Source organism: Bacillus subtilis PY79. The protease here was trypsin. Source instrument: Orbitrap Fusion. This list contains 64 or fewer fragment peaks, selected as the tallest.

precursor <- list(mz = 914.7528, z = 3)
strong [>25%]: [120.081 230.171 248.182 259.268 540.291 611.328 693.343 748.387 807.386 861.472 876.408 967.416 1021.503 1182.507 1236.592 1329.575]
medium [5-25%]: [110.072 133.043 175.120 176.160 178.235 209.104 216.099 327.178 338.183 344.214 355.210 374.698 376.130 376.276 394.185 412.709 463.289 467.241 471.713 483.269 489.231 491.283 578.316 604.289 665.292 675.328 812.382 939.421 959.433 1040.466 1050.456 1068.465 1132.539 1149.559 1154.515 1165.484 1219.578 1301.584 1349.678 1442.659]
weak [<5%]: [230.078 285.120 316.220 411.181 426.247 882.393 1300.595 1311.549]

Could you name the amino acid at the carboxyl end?
Arginine (R)

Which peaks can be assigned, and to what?
175.12 [y1] | 604.29 [y6] | 675.33 [y7] | 812.38 [y8] | 1300.60 [y12] | 344.21 [b1] | 491.28 [b2] | 578.32 [b3] | 693.34 [b4] | 807.39 [b5] | 967.42 [b6] | 1068.47 [b7] | 1182.51 [b8] | 1329.58 [b9] | 1442.66 [b10] | 355.21 [y3-CH4SO] | 426.25 [y4-CH4SO] | 483.27 [y5-CH4SO] | 540.29 [y6-CH4SO] | 611.33 [y7-CH4SO] | 748.39 [y8-CH4SO] | 861.47 [y9-CH4SO] | 1021.50 [y10-CH4SO] | 1149.56 [y11-CH4SO] | 1236.59 [y12-CH4SO] | 1349.68 [y13-CH4SO] | 959.43 [y17-H2O++] | 1050.46 [b7-H2O] | 1165.48 [b8-NH3] | 316.22 [a1] | 463.29 [a2] | 939.42 [a6] | 1040.47 [a7] | 1154.52 [a8] | 1301.58 [a9] | 376.13 [internal NC[Carbamidomethyl]T] | 411.18 [internal C[Carbamidomethyl]LH] | 110.07 [imm H] | 120.08 [imm F] | 133.04 [imm C(cam)] | 230.17 [cleaved tag]

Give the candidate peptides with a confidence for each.
[TMT6plex]-NFSDNC[Carbamidomethyl]TNFISQC[Carbamidomethyl]LHAGGAPM[Oxidation]R
Confidence: 99%
Runners-up: -

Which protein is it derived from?
Uncharacterized protein YhbB (yhbB, O31589), residues 171 to 192.

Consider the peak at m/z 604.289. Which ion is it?
m/z 604.289 is assigned as y6, that is, the last 6 residues (GGAPMR), charge 1+.

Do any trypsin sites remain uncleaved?
No, none.

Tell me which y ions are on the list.
y1, y6, y7, y8 and y12.